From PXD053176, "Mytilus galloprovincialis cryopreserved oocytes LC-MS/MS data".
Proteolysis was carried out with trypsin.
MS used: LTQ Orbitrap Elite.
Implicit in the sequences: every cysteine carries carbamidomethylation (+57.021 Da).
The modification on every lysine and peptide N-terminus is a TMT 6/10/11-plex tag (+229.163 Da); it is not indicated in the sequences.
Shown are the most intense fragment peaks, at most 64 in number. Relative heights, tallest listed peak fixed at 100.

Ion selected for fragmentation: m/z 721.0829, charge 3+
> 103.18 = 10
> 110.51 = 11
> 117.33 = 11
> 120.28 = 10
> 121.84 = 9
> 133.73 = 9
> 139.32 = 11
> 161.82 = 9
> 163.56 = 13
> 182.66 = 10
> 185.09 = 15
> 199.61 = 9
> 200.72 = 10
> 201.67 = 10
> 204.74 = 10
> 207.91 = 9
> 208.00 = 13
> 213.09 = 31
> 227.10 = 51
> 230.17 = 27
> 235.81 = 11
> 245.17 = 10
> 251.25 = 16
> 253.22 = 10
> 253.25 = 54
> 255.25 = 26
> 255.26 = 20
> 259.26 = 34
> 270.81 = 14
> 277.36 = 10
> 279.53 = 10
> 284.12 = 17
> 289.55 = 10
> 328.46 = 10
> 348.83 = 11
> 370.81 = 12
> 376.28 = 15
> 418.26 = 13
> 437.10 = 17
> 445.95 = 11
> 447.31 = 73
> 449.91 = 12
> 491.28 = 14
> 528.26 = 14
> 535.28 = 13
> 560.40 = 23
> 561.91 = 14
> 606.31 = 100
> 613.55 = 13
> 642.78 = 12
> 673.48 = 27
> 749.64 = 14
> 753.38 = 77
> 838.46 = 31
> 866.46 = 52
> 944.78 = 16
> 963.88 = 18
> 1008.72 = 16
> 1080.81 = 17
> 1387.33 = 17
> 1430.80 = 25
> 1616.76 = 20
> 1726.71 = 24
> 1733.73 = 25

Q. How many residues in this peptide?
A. 15 residues in total.

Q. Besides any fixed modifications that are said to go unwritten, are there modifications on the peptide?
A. None to report.

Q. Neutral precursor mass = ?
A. 2160.227 Da, the result of (m/z minus 1.00728) times 3.

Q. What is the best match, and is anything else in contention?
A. NFDFLIPDAPELIAK
Reliability: 99%

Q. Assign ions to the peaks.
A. {"tag ion": 230.17, "int PDA": 284.12, "y1": 376.28, "y2": 447.31, "b2": 491.28, "y3": 560.40, "b3": 606.31, "y4": 673.48, "b4": 753.38, "b5": 866.46}